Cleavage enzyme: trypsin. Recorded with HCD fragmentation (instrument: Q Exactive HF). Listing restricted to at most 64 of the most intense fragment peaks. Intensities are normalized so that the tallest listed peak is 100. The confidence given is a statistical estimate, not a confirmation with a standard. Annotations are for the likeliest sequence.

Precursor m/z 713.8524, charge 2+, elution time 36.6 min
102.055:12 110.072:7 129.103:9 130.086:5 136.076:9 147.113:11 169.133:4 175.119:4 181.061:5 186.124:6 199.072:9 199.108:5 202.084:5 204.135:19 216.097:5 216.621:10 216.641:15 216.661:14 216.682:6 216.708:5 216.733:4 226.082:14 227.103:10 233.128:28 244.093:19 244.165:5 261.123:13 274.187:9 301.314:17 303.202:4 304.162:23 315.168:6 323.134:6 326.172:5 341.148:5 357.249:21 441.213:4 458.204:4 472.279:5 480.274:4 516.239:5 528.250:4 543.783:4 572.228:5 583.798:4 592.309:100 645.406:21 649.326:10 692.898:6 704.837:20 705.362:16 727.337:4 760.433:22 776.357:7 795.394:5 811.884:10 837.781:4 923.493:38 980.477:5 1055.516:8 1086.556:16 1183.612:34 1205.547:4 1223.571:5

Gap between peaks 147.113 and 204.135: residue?
The two peaks differ by 57.022; this matches glycine (G), residue mass 57.021.

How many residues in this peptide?
It has 12 residues.

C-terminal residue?
Lysine, i.e. K.

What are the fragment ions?
  147.113 y(1)+
  204.135 y(2)+
  303.202 y(3)+
  645.406 y(6)+
  760.433 y(7)+
  923.493 y(8)+
  1086.556 y(9)+
  543.783 y(9)++
  1183.612 y(10)+
  592.309 y(10)++
  649.326 y(11)++
  244.093 b(2)+
  341.148 b(3)+
  1223.571 b(10)+
  129.103 y(1)-H2O+
  130.086 y(1)-NH3+
  186.124 y(2)-H2O+
  583.798 y(10)-NH3++
  226.082 b(2)-H2O+
  323.134 b(3)-H2O+
  102.055 a(1)+
  216.097 a(2)+
  233.128 int. PY-CO
  261.123 int. PY
  136.076 immonium Y

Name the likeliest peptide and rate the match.
ENPYYDSRVVGK (almost certain, 99%)